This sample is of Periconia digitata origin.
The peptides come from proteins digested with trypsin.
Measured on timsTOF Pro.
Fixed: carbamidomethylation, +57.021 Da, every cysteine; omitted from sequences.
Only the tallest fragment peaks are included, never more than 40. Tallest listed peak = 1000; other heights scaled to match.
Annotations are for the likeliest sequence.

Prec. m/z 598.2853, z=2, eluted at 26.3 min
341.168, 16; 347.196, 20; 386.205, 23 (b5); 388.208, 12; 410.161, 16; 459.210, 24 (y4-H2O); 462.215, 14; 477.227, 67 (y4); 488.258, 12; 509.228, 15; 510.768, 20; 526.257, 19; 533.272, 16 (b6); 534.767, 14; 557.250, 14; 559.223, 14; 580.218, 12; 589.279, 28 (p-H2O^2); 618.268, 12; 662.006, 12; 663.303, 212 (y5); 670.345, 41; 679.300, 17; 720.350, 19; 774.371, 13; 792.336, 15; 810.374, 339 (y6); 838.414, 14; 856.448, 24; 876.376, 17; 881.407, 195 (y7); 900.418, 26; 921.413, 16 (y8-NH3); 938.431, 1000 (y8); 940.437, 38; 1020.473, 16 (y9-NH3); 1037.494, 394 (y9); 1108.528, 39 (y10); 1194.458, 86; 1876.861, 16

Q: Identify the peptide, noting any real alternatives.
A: SAVGAFWNTDK
Estimated probability: 99%

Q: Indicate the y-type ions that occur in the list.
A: y4, y5, y6, y7, y8, y9 and y10.

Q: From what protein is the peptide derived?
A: Dynein light chain (PDIGIT_LOCUS11806, A0A9W4XNR5), residues 98 to 108.

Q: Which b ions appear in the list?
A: b5 and b6.